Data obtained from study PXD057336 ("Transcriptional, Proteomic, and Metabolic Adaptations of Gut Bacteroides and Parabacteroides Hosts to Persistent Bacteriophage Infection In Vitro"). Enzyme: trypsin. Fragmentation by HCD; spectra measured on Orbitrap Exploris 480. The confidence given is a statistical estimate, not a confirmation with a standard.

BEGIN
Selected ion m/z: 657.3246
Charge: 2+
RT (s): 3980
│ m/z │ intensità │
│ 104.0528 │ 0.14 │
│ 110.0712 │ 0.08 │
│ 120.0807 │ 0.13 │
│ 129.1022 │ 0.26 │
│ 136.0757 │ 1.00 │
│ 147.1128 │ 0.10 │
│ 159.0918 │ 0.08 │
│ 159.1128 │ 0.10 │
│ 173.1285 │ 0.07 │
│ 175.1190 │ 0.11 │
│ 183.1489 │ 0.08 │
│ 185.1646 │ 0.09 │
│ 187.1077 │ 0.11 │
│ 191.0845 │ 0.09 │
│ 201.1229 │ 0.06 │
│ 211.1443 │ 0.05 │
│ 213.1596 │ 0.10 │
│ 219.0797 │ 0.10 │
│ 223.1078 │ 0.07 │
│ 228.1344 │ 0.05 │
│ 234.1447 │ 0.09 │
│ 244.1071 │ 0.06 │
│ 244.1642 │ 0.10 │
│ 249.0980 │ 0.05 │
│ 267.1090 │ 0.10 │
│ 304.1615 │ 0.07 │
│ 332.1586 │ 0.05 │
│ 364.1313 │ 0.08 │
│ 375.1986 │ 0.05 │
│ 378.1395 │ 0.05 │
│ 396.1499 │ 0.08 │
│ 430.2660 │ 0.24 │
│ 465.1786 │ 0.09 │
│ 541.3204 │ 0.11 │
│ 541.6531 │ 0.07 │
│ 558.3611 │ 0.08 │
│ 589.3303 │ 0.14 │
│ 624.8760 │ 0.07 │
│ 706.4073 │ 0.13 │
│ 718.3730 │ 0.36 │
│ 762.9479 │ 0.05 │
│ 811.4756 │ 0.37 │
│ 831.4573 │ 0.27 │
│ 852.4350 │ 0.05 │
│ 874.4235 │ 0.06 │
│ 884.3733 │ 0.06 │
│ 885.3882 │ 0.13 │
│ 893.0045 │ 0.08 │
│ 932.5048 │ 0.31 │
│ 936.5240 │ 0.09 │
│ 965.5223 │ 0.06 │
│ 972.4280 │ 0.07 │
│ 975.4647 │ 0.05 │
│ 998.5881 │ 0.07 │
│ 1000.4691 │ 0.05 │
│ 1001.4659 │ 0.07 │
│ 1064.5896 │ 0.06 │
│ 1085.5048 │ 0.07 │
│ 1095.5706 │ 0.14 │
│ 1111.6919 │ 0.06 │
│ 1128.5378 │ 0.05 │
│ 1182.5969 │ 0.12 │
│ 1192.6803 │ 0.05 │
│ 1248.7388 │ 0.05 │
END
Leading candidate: MSYTIETIAER (99%)
PTMs: none
Molecular formula: C56H92N14O20S
Intensity explained: 42%
Backbone bonds with an ion: 9 of 10
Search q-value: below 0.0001
Stretches of unproven order: T7-I8
Peak identities: 175.1190 y1 | 304.1615 y2 | 375.1986 y3 | 589.3303 y5 | 718.3730 y6 | 831.4573 y7 | 932.5048 y8 | 1095.5706 y9 | 1182.5969 y10 | 219.0797 b2 | 364.1313 b3-H2O | 465.1786 b4-H2O | 191.0845 a2 | 104.0528 immonium M | 136.0757 immonium Y